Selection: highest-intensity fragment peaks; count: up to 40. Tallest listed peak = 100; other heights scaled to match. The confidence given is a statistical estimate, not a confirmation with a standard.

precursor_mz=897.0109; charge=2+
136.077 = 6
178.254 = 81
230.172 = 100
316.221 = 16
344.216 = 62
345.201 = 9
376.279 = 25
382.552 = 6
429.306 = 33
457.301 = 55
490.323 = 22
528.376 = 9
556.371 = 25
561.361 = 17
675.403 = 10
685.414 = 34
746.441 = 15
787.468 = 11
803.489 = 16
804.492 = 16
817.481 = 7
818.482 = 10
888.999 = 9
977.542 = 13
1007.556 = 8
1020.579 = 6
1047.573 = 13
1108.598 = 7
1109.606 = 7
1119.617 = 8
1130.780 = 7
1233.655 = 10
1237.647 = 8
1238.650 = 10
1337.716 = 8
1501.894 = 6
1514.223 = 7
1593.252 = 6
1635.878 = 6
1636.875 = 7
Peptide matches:
  (+229.16)-NIVETW(+3.99)AANANK(+229.16)	high, 90%
PTMs: a TMT 6/10/11-plex tag on the N-terminus, oxidation to kynurenine on W6 and a TMT 6/10/11-plex tag on K12
Molecular formula: C73[13C]8H131N19[15N]2O24
Mass error: +10.5 ppm
Explained intensity: 66%
Cleavages seen: 11 of 11
From protein: Sulfite reductase, dissimilatory-type beta subunit (Dhaf_0253, B8G0Q2)
Organism: Desulfitobacterium hafniense
Neutral mass: 1792.007 Da
Order taken from the database: none
Fragment annotation: 376.279 (y1); 490.323 (y2); 561.361 (y3); 675.403 (y4); 746.441 (y5); 817.481 (y6); 1007.556 (y7); 1108.598 (y8); 1237.647 (y9); 344.216 (b1); 457.301 (b2); 556.371 (b3); 685.414 (b4); 1047.573 (b7); 316.221 (a1); 429.306 (a2); 528.376 (a3); 230.172 (tag ion); 1109.606 (y8 isotope); 1238.650 (y9 isotope)

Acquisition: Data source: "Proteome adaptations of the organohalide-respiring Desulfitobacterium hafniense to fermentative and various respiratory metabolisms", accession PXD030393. The sample was prepared from Desulfitobacterium hafniense DCB-2. Recorded for this sample: strain: DCB-2; material: cells; extract: OFF-Gel peptide fraction; fraction: 04. Protein digestion was performed with trypsin. These are HCD spectra acquired on Orbitrap Fusion Lumos.